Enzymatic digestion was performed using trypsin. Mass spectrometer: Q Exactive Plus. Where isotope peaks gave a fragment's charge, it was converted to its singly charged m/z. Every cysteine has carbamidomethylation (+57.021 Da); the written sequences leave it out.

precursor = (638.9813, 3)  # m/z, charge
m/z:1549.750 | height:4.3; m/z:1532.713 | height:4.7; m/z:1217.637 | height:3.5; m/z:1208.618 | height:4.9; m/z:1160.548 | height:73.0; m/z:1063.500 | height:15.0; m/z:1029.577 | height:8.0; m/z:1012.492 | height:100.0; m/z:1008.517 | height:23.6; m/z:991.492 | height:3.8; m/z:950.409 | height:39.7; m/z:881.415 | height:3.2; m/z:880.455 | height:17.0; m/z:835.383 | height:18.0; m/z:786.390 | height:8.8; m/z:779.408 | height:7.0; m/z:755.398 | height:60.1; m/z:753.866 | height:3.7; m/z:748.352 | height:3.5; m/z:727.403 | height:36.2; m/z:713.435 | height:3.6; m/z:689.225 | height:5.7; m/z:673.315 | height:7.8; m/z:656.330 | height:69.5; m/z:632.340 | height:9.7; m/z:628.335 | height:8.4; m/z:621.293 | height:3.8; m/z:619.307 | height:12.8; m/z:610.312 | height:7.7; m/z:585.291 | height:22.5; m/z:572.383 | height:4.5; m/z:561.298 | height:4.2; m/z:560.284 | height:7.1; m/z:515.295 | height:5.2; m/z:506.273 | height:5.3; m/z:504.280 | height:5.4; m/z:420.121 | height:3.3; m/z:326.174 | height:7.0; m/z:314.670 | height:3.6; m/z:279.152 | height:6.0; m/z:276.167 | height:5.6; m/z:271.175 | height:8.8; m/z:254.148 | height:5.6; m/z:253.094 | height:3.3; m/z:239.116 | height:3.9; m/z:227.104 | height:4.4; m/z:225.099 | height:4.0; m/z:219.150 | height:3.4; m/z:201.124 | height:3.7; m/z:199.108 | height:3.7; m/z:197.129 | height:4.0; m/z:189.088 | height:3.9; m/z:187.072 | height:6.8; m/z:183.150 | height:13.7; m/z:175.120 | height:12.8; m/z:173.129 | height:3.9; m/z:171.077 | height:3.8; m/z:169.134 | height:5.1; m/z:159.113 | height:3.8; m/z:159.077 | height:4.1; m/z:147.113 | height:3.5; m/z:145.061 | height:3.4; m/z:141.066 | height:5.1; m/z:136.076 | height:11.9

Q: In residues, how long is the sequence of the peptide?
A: Peptide length = 17 residues.

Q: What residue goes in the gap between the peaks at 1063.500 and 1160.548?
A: Delta = 97.048; match: proline (P) (residue mass 97.053).

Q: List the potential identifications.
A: RAHGYAVPLDSEDVETR [99%]

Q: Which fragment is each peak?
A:
  1160.548 y10
  656.330 b6
  755.398 b7
  950.409 y8
  727.403 a7
  585.291 b5
  835.383 y7
  1063.500 y9
  175.120 y1
  619.307 y5
  136.076 imm(Y)
  628.335 a6
  326.174 internal PLD
  276.167 y2
  504.280 y4
  169.134 internal VP-CO
  197.129 internal VP
  748.352 y6

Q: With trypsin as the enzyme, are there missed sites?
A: 1, C-terminal to R1.